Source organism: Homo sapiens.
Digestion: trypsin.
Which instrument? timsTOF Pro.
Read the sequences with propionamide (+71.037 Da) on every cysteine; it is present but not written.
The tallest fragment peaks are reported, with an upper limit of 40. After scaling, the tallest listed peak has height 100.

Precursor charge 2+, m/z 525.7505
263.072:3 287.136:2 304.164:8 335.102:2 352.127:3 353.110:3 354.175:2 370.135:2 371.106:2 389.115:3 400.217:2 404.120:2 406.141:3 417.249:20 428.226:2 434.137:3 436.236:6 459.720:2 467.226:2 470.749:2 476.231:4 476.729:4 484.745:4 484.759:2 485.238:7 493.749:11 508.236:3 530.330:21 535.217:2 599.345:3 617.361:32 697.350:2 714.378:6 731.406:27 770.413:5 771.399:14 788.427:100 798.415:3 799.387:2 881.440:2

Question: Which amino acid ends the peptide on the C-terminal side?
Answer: Arginine, i.e. R.

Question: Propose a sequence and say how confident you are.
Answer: DM[Oxidation]GNSLIER (almost certain)

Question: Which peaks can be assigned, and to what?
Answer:
304.164: y2
417.249: y3
530.330: y4
617.361: y5
731.406: y6
788.427: y7
263.072: b2
434.137: b4
287.136: y2-NH3
400.217: y3-NH3
599.345: y5-H2O
714.378: y6-NH3
770.413: y7-H2O
771.399: y7-NH3
459.720: y8-NH3^2+
370.135: b4-CH4SO
406.141: a4
493.749: parent-CH4SO^2+

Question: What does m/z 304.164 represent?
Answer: m/z 304.164 is y2: the last 2 residues (ER), charge 1+.